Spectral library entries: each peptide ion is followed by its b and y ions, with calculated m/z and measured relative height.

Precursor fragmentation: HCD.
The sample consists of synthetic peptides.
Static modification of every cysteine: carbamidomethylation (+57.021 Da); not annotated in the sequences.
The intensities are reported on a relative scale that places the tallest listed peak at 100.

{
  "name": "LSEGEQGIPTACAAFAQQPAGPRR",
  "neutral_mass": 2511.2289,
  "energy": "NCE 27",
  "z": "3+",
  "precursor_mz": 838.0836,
  "msms": [[175.119, 3, "y1"], [201.123, 5, "b2"], [327.196, 13, "y6++"], [330.166, 5, "b3"], [387.187, 4, "b4"], [391.225, 4, "y7++"], [455.254, 3, "y8++"], [490.773, 7, "y9++"], [516.230, 6, "b5"], [564.307, 5, "y10++"], [599.826, 4, "y11++"], [635.344, 5, "y12++"], [644.289, 5, "b6"], [653.384, 2, "y6"], [701.310, 2, "b7"], [715.359, 20, "y13++"], [750.878, 12, "y14++"], [801.402, 8, "y15++"], [814.394, 4, "b8"], [849.928, 100, "y16++"], [1083.532, 2, "b11"], [1200.080, 6, "y23++"]]
}

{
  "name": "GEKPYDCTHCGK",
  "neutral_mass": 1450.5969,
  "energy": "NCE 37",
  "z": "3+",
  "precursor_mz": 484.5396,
  "msms": [[147.113, 41, "y1"], [187.071, 19, "b2"], [204.134, 34, "y2"], [251.116, 19, "y4++"], [364.165, 92, "y3"], [381.655, 21, "y6++"], [501.224, 58, "y4"], [520.700, 24, "y8++"], [569.226, 100, "y9++"], [602.271, 25, "y5"], [633.274, 19, "y10++"], [762.302, 34, "y6"], [877.329, 78, "y7"], [1040.392, 94, "y8"]]
}

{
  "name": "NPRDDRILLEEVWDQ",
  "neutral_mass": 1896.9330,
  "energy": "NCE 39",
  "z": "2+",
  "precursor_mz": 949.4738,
  "msms": [[147.076, 43, "y1"], [262.103, 29, "y2"], [368.204, 14, "b3"], [434.225, 9, "b7++"], [448.183, 12, "y3"], [483.231, 61, "b4"], [490.767, 14, "b8++"], [547.309, 13, "b9++"], [598.258, 41, "b5"], [611.831, 49, "b10++"], [676.352, 96, "b11++"], [725.886, 10, "b12++"], [818.926, 20, "b13++"], [867.443, 11, "b7"], [876.439, 100, "b14++"], [1300.690, 18, "y10"], [1415.717, 19, "y11"]]
}

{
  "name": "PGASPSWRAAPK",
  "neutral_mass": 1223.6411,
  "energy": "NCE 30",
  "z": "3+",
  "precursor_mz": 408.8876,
  "msms": [[147.113, 20, "y1"], [155.081, 21, "b2"], [226.119, 13, "b3"], [244.166, 33, "y2"], [313.151, 7, "b4"], [315.203, 2, "y3"], [420.212, 10, "b8++"], [455.730, 14, "b9++"], [456.756, 50, "y8++"], [491.249, 54, "b10++"], [500.272, 29, "y9++"], [535.791, 17, "y10++"], [564.301, 100, "y11++"], [728.420, 3, "y6"], [815.452, 4, "y7"], [912.505, 12, "y8"], [999.537, 4, "y9"]]
}

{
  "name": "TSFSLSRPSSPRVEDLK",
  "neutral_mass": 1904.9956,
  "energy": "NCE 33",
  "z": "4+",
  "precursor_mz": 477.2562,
  "msms": [[147.113, 73, "y1"], [189.087, 35, "b2"], [260.197, 100, "y2"], [457.584, 4, "y12+++"], [472.264, 5, "y8++"], [495.279, 8, "y13+++"], [511.267, 5, "b14+++"], [524.290, 61, "y14+++"], [564.306, 12, "y10++"], [573.313, 98, "y15+++"], [602.323, 67, "y16+++"], [642.357, 4, "y11++"], [652.341, 4, "b12++"], [685.873, 11, "y12++"], [742.415, 25, "y13++"], [785.931, 65, "y14++"], [859.465, 5, "y15++"], [1127.605, 5, "y10"]]
}

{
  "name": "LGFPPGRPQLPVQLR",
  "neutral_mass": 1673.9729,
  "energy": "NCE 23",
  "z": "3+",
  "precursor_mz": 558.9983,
  "msms": [[171.113, 5, "b2"], [175.119, 1, "y1"], [306.695, 1, "y5++"], [318.181, 12, "b3"], [363.208, 1, "b7++"], [415.234, 3, "b4"], [475.793, 1, "y8++"], [532.306, 1, "b10++"], [582.354, 1, "y10++"], [612.383, 2, "y5"], [630.880, 35, "y11++"], [679.407, 100, "y12++"], [752.941, 4, "y13++"], [781.452, 13, "y14++"], [950.578, 1, "y8"]]
}

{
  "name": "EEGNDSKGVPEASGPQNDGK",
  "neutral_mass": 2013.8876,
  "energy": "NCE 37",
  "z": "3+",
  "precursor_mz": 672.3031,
  "msms": [[147.113, 15, "y1"], [204.134, 60, "y2"], [259.092, 26, "b2"], [329.661, 47, "y6++"], [433.204, 50, "y4"], [550.254, 29, "y11++"], [658.315, 91, "y6"], [715.337, 83, "y7"], [802.369, 100, "y8"], [873.406, 80, "y9"], [916.401, 26, "b9"], [1002.449, 42, "y10"], [1099.501, 83, "y11"]]
}